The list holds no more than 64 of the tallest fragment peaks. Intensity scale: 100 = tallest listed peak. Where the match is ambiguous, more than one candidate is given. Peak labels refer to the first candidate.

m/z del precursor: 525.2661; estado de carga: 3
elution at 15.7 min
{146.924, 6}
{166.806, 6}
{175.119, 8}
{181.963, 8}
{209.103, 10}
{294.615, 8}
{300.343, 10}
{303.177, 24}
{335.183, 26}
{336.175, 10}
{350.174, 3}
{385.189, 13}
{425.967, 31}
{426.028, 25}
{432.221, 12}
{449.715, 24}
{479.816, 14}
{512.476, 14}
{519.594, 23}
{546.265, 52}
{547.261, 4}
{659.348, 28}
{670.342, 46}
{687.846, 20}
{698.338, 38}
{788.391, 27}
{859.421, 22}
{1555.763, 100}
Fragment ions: {"y1": 175.119, "internal HA": 209.103, "y3": 303.177, "b8-NH3^2+": 385.189, "y4": 432.221, "b9-NH3^2+": 449.715, "precursor-NH3^3+": 519.594, "y5": 546.265, "y6": 659.348, "y13^2+": 687.846, "b7-NH3": 698.338, "y7": 788.391, "y8": 859.421}
Call: QAVHAAHAEINEAGR
ID confidence: near certain, 99%
Mods: none
Error: +0.5 ppm
Intensity explained: 49%
Bond coverage: 8 of 14
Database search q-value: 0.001
Residues whose order the peaks leave open: Q1-A2, V3-H7, A13-G14

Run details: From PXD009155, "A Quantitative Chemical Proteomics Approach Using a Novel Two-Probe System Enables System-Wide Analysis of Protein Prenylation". Species in the dataset: Homo sapiens and Mus musculus. Proteins were digested with trypsin. What were the spectra measured on? Q Exactive.